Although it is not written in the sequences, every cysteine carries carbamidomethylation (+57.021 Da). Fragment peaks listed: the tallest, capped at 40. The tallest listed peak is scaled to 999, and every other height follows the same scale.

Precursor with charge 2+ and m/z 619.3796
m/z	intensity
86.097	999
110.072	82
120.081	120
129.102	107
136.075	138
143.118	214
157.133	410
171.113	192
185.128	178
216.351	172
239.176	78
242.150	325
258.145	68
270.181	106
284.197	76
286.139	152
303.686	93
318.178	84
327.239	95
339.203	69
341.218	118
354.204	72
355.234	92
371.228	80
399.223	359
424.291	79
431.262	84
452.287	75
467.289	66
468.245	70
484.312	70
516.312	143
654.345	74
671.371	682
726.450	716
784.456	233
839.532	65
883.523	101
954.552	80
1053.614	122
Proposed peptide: LGLDIPIAGLQK
Estimated confidence: good, 90%
Formula: C57H100N14O16
Calculated monoisotopic mass: 1236.7442 Da
Precursor error: +0.4 ppm
Backbone bonds with an ion: 5 of 11
Protein match: UvrABC system protein C (uvrC, Q8CWX4)
Location: 470-481
Species: Streptococcus mutans
Measured neutral mass: 1236.745 Da
Fragment matches:
L/I immonium	86.097
y1-H2O	129.102
a2	143.118
int(IA-CO)	157.133
b2	171.113
int(IA)	185.128
int(LQ)	242.150
y2-NH3	258.145
b3	284.197
int(GLD)	286.139
int(PIAG)	339.203
int(IAGL)	355.234
y3-NH3	371.228
b4	399.223
int(PIAGL)	452.287
y5	516.312
y7	726.450
y8	839.532
y9	954.552

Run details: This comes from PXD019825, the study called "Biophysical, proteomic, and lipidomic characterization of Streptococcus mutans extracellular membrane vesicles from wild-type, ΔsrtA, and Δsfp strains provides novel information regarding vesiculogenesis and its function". Sample: Streptococcus mutans serotype C. Experimental condition: material: cytoplasmic membrane; medium: Terleckyj defined medium; genotype: wild type. The peptides result from digestion with trypsin. The measurements were made on Q Exactive HF.